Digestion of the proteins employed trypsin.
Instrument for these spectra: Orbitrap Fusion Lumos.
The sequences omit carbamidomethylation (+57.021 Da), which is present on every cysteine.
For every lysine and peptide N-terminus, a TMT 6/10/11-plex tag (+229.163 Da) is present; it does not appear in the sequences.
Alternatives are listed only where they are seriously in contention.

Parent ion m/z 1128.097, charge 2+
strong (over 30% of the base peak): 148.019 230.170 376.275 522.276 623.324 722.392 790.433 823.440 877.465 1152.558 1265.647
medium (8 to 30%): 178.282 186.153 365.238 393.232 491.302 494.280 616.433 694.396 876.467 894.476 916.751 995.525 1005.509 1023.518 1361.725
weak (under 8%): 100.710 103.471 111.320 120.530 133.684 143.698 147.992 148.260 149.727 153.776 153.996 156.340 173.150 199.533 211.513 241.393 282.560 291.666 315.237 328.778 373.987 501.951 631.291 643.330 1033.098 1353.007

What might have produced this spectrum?
YETVTAQ[+0.9840]ELLSPMADK (prob. 99%)

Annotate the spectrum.
y1 = 376.28 | y2 = 491.30 | y5 = 790.43 | y6 = 877.47 | y10 = 1361.73 | b1 = 393.23 | b2 = 522.28 | b3 = 623.32 | b4 = 722.39 | b5 = 823.44 | b6 = 894.48 | b7 = 1023.52 | b8 = 1152.56 | b9 = 1265.65 | b6-H2O = 876.47 | b7-H2O = 1005.51 | a1 = 365.24 | a2 = 494.28 | a4 = 694.40 | a7 = 995.53 | cleaved tag = 230.17

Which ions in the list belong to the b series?
b1, b2, b3, b4, b5, b6, b7, b8 and b9.

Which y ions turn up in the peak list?
y1, y2, y5, y6 and y10.

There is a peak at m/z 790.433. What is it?
m/z 790.433 is identified as y5, representing the last 5 residues (PMADK), charge 1+.